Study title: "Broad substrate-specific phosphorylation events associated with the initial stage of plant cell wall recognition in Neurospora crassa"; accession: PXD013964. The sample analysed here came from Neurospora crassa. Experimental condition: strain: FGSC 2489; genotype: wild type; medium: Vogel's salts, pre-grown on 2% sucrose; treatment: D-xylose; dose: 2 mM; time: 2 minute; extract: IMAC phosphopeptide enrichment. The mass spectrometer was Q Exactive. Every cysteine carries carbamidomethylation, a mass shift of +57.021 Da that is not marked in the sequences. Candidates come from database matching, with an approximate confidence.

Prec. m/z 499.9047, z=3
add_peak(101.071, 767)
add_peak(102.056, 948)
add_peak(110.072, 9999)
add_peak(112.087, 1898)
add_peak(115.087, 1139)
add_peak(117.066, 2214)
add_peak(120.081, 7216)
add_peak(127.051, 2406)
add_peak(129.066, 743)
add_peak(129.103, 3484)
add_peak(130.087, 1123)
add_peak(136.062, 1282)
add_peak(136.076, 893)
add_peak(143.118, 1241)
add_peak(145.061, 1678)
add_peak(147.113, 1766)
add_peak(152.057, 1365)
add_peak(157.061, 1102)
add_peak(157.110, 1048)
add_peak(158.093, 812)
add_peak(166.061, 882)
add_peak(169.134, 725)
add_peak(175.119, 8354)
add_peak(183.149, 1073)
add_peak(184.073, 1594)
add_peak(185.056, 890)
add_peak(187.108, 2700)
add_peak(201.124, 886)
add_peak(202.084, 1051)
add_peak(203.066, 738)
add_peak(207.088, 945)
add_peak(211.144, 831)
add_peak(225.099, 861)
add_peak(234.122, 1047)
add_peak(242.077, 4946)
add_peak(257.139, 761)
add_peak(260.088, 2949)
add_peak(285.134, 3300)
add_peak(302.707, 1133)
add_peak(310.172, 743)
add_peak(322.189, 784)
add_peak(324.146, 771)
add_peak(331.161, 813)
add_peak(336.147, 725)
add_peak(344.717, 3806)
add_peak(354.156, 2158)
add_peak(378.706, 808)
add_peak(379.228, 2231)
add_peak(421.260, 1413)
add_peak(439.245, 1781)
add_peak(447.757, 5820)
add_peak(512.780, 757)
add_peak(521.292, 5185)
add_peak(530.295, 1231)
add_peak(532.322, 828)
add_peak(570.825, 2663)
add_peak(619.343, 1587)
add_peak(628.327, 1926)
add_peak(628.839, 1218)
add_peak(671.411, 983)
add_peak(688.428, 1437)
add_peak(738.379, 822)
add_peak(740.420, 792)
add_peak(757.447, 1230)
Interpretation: GSDVFHS[Phospho]PIFRR
Match confidence: 0.99
Other possibilities: none in contention
Mods: phosphorylation on S7
Theoretical neutral mass: 1496.6926 Da
Precursor mass error: -0.2 ppm
Observed mass: 1496.692 Da
Ions assigned: [(175.119, "y(1) +R"), (688.428, "y(5)"), (344.717, "y(5)^2"), (145.061, "b(2) +GS"), (260.088, "b(3) +D"), (157.110, "y(1)-H2O"), (158.093, "y(1)-NH3"), (757.447, "y(6)-H3PO4"), (379.228, "y(6)-H3PO4^2"), (447.757, "y(7)-H3PO4^2"), (521.292, "y(8)-H3PO4^2"), (570.825, "y(9)-H3PO4^2"), (127.051, "b(2)-H2O"), (242.077, "b(3)-H2O"), (117.066, "a(2)"), (183.149, "int PI-CO"), (185.056, "int SD-H2O"), (203.066, "int SD"), (211.144, "int PI"), (257.139, "int FH-CO"), (285.134, "int FH"), (110.072, "immonium H"), (112.087, "immonium R-NH3"), (120.081, "immonium F")]